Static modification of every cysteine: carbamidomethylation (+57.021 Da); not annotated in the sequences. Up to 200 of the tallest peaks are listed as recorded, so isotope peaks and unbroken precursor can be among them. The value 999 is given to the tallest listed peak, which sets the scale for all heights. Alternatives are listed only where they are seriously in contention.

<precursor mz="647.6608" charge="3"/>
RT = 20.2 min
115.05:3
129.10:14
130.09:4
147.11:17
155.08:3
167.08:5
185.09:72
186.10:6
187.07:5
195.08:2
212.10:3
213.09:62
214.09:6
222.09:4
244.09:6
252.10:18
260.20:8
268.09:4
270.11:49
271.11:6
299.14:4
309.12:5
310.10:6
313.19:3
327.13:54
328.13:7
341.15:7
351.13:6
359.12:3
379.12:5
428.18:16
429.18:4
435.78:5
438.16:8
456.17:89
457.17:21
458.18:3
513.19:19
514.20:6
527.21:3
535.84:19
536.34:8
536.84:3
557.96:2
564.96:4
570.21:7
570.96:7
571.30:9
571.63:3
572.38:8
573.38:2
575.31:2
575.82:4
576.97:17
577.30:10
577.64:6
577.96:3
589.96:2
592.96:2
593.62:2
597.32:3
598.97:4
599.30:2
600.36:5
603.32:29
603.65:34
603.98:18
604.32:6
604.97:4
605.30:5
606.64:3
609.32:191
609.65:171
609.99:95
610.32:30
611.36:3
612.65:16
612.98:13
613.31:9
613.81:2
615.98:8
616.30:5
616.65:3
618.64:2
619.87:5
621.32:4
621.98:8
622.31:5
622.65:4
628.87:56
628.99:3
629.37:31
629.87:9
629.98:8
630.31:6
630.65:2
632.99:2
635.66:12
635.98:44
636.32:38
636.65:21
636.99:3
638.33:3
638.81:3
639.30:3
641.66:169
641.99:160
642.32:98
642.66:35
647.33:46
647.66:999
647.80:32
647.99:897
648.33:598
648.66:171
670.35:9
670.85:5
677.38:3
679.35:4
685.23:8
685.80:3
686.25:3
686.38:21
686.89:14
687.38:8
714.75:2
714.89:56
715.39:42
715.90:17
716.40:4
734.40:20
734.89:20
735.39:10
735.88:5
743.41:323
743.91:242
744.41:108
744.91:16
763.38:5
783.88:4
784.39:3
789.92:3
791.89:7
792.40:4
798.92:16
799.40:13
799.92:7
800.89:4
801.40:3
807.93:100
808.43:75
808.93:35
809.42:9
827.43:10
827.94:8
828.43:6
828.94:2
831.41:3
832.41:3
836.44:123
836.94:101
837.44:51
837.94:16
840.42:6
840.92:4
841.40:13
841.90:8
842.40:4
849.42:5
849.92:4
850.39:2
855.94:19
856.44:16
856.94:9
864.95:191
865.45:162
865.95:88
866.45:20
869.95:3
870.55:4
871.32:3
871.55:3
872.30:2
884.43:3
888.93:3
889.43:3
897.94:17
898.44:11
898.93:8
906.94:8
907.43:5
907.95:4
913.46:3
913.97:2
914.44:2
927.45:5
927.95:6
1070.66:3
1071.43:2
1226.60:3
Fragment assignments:
147.11: y1 +K
260.20: y2 +I
572.38: y5 +PSK
870.55: y8 +AAR
435.78: y8^2
1070.66: y10 +SL
535.84: y10^2
600.36: y11^2 +E
628.87: y12^2 +G
686.38: y13^2 +D
714.89: y14^2 +G
743.41: y15^2 +G
807.93: y16^2 +E
836.44: y17^2 +G
557.96: y17^3
864.95: y18^2 +G
576.97: y18^3
609.32: y19^3 +P
213.09: b2 +DP
270.11: b3 +G
327.13: b4 +G
456.17: b5 +E
513.19: b6 +G
570.21: b7 +G
1071.43: b12
841.40: b18^2
897.94: b19^2 +I
129.10: y1-18
130.09: y1-17
619.87: y12-18^2
677.38: y13-18^2
734.40: y15-18^2
734.89: y15-17^2
798.92: y16-18^2
827.43: y17-18^2
855.94: y18-18^2
195.08: b2-18
252.10: b3-18
309.12: b4-18
438.16: b5-18
888.93: b19-18^2
185.09: a2
299.14: a4
428.18: a5
641.66: parent-18^3
647.66: parent^3
115.05: GG internal
155.08: PG internal
187.07: GE internal
212.10: PGG internal
244.09: GGE internal
313.19: PSK internal
341.15: PGGE internal
359.12: EGGD internal
186.10: a2 isotope
214.09: b2 isotope
271.11: b3 isotope
328.13: b4 isotope
429.18: a5 isotope
457.17: b5 isotope
458.18: b5 2nd isotope
514.20: b6 isotope
536.34: y10^2 isotope
536.84: y10^2 2nd isotope
573.38: y5 isotope
577.30: y18^3 isotope
577.64: y18^3 2nd isotope
609.65: y19^3 isotope
609.99: y19^3 2nd isotope
610.32: y19^3 3rd isotope
629.37: y12^2 isotope
629.87: y12^2 2nd isotope
641.99: parent-18^3 isotope
642.32: parent-18^3 2nd isotope
642.66: parent-18^3 3rd isotope
647.99: parent^3 isotope
648.33: parent^3 2nd isotope
648.66: parent^3 3rd isotope
686.89: y13^2 isotope
687.38: y13^2 2nd isotope
715.39: y14^2 isotope
715.90: y14^2 2nd isotope
716.40: y14^2 3rd isotope
735.39: y15-17^2 isotope
743.91: y15^2 isotope
744.41: y15^2 2nd isotope
744.91: y15^2 3rd isotope
808.43: y16^2 isotope
808.93: y16^2 2nd isotope
827.94: y17-18^2 isotope
836.94: y17^2 isotope
837.44: y17^2 2nd isotope
837.94: y17^2 3rd isotope
841.90: b18^2 isotope
842.40: b18^2 2nd isotope
856.44: y18-18^2 isotope
856.94: y18-18^2 2nd isotope
865.45: y18^2 isotope
865.95: y18^2 2nd isotope
866.45: y18^2 3rd isotope
889.43: b19-18^2 isotope
898.44: b19^2 isotope
Proposed sequence: DPGGEGGDGESLAARPSKIK [firm]
Modifications: none | Formula: C80H133N25O31 | Monoisotopic mass: 1939.9599 Da | Mass error: +0.3 ppm | Bonds covered: 14 of 19 | Precursor neutral mass: 1939.961 Da

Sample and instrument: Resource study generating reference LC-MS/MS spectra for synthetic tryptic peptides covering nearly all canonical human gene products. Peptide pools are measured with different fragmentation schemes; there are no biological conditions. Recorded for this sample: run type: standard. The experiment used HCD for fragmentation. Origin: chemical peptide synthesis.